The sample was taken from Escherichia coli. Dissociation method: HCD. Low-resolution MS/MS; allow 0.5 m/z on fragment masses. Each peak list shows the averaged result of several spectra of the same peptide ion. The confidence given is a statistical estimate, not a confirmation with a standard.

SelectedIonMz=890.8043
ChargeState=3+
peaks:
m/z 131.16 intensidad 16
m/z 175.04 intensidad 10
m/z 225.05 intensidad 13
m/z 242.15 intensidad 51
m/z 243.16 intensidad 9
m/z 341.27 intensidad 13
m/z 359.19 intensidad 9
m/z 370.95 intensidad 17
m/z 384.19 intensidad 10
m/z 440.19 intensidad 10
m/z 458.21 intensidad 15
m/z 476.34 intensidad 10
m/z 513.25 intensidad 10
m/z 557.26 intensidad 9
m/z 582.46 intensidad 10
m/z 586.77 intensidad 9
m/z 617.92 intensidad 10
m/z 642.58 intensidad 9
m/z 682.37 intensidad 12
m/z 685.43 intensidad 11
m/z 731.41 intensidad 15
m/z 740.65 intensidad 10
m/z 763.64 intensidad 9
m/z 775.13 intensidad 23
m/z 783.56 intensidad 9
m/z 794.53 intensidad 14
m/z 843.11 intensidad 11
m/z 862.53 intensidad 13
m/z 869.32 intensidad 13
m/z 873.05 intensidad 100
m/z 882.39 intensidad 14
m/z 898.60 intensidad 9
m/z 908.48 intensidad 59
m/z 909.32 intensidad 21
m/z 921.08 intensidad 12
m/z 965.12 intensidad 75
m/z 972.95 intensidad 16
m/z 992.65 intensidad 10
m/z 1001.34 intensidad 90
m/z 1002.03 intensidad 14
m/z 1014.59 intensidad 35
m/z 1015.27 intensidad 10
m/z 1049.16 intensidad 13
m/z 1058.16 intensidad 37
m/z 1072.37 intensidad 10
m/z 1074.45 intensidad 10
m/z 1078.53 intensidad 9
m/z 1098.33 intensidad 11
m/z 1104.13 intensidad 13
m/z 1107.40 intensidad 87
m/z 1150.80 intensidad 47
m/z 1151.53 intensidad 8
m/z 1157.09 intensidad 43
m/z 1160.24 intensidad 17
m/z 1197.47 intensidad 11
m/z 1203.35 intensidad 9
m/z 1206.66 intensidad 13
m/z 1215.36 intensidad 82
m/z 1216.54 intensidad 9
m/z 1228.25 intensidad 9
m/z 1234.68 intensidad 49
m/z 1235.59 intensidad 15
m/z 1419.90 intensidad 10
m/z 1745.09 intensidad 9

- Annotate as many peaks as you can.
  476.34 y(4), 731.41 y(7), 1234.68 y(11), 775.13 y(14)++, 873.05 y(16)++, 582.46 y(16)+++, 908.48 y(17)++, 965.12 y(18)++, 1014.59 y(19)++, 1078.53 y(20)++, 1107.40 y(21)++, 1150.80 y(22)++, 1215.36 y(23)++, 242.15 b(2), 458.21 b(4), 225.05 b(2)-NH3, 440.19 b(4)-H2O, 1098.33 b(21)++ or y(21)-H2O++, 1235.59 y(11) iso1

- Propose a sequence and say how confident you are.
  1. LQESGQVLAPVEGKPDYQALADTLK: 99%

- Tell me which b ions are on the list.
  b2 and b4.

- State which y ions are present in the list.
  y4, y7, y11, y14, y16, y17, y18, y19, y20, y21, y22 and y23.

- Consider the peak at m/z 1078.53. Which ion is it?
  The ion y(20)++ accounts for m/z 1078.53: the last 20 residues (QVLAPVEGKPDYQALADTLK), charge 2+.

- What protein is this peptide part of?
  UPF0208 membrane protein YfbV (yfbV, P0A8D9), residues 113 to 137.